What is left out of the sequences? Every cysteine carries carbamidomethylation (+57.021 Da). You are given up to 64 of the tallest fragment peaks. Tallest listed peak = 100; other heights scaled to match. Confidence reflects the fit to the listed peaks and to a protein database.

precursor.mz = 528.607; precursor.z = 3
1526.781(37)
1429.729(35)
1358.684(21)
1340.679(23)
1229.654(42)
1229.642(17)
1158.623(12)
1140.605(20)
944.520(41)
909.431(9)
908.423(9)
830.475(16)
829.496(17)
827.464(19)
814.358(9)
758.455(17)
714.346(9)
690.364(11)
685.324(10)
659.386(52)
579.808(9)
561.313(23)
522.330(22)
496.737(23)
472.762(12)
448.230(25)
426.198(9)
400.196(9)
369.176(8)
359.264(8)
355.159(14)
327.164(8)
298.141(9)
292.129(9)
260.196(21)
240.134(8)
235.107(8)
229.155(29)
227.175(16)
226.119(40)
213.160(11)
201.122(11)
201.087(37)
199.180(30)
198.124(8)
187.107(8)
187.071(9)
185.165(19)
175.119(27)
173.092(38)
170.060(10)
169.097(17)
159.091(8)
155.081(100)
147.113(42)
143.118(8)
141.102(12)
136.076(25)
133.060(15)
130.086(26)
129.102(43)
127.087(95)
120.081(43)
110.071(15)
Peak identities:
y1 +K 147.113
y2 +L 260.196
y3 +V 359.264
y4 +Y 522.330
y5 +H 659.386
y6 +V 758.455
y7 +A 829.496
y8 +D 944.520
y8²⁺ 472.762
y10 +S[+27.9949]V 1158.623
y10²⁺ 579.808
y11 +A 1229.654
y12 +E 1358.684
y13 +A 1429.729
y14 +P 1526.781
b2 +GP 155.081
b3 +A 226.119
b4 +E 355.159
b5 +A 426.198
y1-H2O 129.102
y1-NH3 130.086
y10-H2O 1140.605
y12-H2O 1340.679
a2 127.087
a3 198.124
a4 327.164
int(PA-CO) 141.102
int(PA) 169.097
int(AE-CO) 173.092
int(VL-CO) 185.165
int(AS[+27.9949]) 187.071
int(AE) 201.087
int(VL) 213.160
int(PAE) 298.141
int(PAEA) 369.176
int(VHY) 400.196
imm H 110.071
imm Y 136.076
Candidates:
  GPAEAS[+27.9949]VDAVHYVLK (very likely)
Modifications: formylation on S6; Chemical formula: C71H110N18O23; Calculated mass: 1582.7991 Da; Share of listed intensity explained: 70%; Cleavages seen: 13 of 14; Residues whose order the peaks leave open: S6-V7

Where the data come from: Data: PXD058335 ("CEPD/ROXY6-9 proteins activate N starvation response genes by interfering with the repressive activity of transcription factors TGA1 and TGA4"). Sample from Arabidopsis thaliana. Experimental condition: strain: Col-0; material: root; treatment: biotin 150 µM, 1 h; extract: streptavidin pull-down of biotinylated proteins. Proteolysis: trypsin. Note that the instrument was Q Exactive HF. The software merged each recognised isotope cluster into one peak at charge 1.